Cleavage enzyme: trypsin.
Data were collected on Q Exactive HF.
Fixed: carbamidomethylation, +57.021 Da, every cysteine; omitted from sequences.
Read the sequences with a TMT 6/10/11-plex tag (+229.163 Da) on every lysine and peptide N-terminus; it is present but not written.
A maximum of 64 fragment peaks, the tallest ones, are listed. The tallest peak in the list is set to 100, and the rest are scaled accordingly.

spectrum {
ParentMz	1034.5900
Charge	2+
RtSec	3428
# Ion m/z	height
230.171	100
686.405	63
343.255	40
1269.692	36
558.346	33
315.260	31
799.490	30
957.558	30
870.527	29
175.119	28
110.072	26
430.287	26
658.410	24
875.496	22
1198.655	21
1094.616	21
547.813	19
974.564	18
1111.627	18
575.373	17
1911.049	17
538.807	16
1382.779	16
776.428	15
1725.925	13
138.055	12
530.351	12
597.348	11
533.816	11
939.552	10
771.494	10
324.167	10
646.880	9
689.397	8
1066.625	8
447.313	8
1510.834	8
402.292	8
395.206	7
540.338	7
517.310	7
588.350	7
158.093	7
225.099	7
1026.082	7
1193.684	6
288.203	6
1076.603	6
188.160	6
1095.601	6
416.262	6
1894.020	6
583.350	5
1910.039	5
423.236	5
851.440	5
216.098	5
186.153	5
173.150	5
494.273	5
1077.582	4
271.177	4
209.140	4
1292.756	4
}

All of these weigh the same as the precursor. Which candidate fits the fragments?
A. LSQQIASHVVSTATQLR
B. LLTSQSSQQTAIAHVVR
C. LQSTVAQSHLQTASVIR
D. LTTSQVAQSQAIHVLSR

The peptide is LSQQIASHVVSTATQLR (A).

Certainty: confident
What each peak is: 175.119 [y1] | 288.203 [y2] | 416.262 [y3] | 517.310 [y4] | 588.350 [y5] | 689.397 [y6] | 776.428 [y7] | 875.496 [y8] | 974.564 [y9] | 1111.627 [y10] | 1198.655 [y11] | 1269.692 [y12] | 1382.779 [y13] | 1510.834 [y14] | 1725.925 [y16] | 343.255 [b1] | 430.287 [b2] | 558.346 [b3] | 686.405 [b4] | 799.490 [b5] | 870.527 [b6] | 957.558 [b7] | 1094.616 [b8] | 547.813 [b8^2+] | 1193.684 [b9] | 597.348 [b9^2+] | 1292.756 [b10] | 646.880 [b10^2+] | 158.093 [y1-17] | 271.177 [y2-17] | 540.338 [b3-18] | 939.552 [b7-18] | 1076.603 [b8-18] | 1077.582 [b8-17] | 538.807 [b8-18^2+] | 315.260 [a1] | 402.292 [a2] | 530.351 [a3] | 658.410 [a4] | 771.494 [a5] | 1066.625 [a8] | 1026.082 [prec-17^2+] | 216.098 [int(SQ)] | 225.099 [int(SH)] | 324.167 [int(SHV)] | 395.206 [int(ASHV)] | 423.236 [int(SHVV)] | 110.072 [immonium H] | 230.171 [tag ion]